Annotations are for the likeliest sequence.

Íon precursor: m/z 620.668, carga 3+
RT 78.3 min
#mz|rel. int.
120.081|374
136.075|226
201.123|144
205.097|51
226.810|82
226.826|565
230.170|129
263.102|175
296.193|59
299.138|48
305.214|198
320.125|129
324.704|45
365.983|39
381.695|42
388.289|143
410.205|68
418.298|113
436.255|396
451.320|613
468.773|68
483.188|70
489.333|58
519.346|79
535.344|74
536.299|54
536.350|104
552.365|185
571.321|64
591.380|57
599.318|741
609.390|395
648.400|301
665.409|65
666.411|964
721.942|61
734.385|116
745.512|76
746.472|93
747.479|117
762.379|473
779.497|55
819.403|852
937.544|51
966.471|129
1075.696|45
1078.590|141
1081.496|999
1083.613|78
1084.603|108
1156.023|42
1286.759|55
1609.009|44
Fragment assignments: y1 +K[+304.2071] 451.32; y2 +T 552.37; y3 +G 609.39; y4 +G 666.41; y5 +I 779.50; b1 +[+304.2071]-M 436.26; b2 +Y 599.32; b3 +Y 762.38; b4 +G 819.40; b5 +F 966.47; b6 +D 1081.50; y2-NH3 535.34; y3-H2O 591.38; y3-H2O 2+ 296.19; y4-H2O 648.40; y4-H2O 2+ 324.70; a2 571.32; a3 734.39; GF internal 205.10; FD internal 263.10; GFD internal 320.13; YGFD internal 483.19; imm. F 120.08; imm. Y 136.08; tag ion 305.21
What it could be:
#1 [+304.2071]-MYYGFDIGGTK[+304.2071] (confidence 0.99)
PTMs: a TMTpro tag on the N-terminus and a TMTpro tag on K11
Intensity explained: 74%
Backbone bonds with an ion: 10 of 10
Order taken from the database: none

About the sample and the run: The proteins underwent trypsin digestion. The instrument used was Orbitrap Fusion Lumos.